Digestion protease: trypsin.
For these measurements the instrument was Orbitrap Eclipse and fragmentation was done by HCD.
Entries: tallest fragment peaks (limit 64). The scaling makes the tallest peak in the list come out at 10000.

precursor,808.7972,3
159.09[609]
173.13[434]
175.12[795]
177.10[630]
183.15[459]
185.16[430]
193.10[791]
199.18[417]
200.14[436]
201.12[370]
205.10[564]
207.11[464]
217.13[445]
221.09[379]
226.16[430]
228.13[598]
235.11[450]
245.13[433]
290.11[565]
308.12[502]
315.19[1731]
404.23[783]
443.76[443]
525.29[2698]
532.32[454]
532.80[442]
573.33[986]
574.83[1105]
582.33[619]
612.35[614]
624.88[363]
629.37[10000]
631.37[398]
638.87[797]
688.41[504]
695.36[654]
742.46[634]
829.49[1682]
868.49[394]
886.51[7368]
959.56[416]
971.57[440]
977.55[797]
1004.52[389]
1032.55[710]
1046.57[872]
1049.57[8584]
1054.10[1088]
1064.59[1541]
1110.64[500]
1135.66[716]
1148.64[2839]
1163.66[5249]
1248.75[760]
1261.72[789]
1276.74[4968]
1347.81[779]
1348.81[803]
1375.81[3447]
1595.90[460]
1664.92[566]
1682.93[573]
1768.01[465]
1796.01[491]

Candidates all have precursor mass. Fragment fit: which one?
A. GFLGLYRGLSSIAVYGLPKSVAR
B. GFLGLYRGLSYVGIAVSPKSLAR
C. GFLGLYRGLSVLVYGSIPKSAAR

Choose C, GFLGLYRGLSVLVYGSIPKSAAR.

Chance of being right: 99%
Peak identities: 173.13 (internal LS-CO); 175.12 (y1); 177.10 (a2); 193.10 (internal YG-CO); 201.12 (internal LS); 205.10 (b2); 221.09 (internal YG); 226.16 (internal PK); 290.11 (internal YGS-H2O); 308.12 (internal YGS); 315.19 (y6^2); 404.23 (y4); 443.76 (y9^2); 525.29 (y10^2); 532.32 (y5); 532.80 (b10^2); 573.33 (b11-H2O^2); 574.83 (y11^2); 582.33 (b11^2); 612.35 (y6-NH3); 629.37 (y6); 631.37 (y12^2); 638.87 (b12^2); 688.41 (b13^2); 742.46 (y7); 829.49 (y8); 868.49 (y9-H2O); 886.51 (y9); 977.55 (b9); 1032.55 (y10-NH3); 1046.57 (b10-H2O); 1049.57 (y10); 1054.10 (y20^2); 1064.59 (b10); 1110.64 (y21^2); 1135.66 (a11); 1148.64 (y11); 1163.66 (b11); 1248.75 (a12); 1261.72 (y12); 1276.74 (b12); 1347.81 (a13); 1348.81 (a13 M+1); 1375.81 (b13); 1595.90 (b15); 1664.92 (b16-H2O); 1682.93 (b16); 1768.01 (a17); 1796.01 (b17)